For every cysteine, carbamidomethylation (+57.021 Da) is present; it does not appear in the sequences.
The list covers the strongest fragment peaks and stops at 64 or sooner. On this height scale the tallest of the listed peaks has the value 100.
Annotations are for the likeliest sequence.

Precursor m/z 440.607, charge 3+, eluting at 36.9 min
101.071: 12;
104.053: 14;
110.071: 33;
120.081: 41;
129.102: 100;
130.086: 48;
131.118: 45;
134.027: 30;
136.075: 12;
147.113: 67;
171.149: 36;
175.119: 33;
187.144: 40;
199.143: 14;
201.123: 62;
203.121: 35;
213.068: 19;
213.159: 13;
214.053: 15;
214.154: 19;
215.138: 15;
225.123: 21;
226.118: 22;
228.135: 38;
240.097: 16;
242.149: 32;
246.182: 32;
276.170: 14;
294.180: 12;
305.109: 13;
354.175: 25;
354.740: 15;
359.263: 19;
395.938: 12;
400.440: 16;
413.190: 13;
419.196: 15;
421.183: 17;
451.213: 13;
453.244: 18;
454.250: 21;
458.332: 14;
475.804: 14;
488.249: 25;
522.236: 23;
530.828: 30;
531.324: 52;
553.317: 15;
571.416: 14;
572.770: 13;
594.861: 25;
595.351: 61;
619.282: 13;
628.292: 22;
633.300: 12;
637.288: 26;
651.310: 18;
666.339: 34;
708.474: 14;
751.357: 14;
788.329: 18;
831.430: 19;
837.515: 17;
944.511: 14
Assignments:
147.113 y1
246.182 y2
359.263 y3
458.332 y4
571.416 y5
708.474 y6
354.740 y6²⁺
837.515 y7
475.804 y8²⁺
242.149 b2
129.102 y1-H2O
130.086 y1-NH3
530.828 y9-H2O²⁺
531.324 y9-NH3²⁺
594.861 y10-H2O²⁺
595.351 y10-NH3²⁺
225.123 b2-NH3
944.511 b8-NH3
214.154 a2
101.071 immonium Q
110.071 immonium H
Best hit: LQQLEHLVLVK, very high, 99%
Calculated monoisotopic mass: 1318.7973 Da
Cleavages seen: 9 of 10
Organism: Psylliodes chrysocephalus
Measured neutral mass: 1318.799 Da
Order not fixed by the main ion series: L1-Q2

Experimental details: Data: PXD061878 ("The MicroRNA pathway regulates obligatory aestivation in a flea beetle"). Organism(s): Psylliodes chrysocephalus. Sample details: material: whole body, adult females (pool of 4). Cleaved with trypsin. The instrument in this experiment was Q Exactive; ions were fragmented by HCD.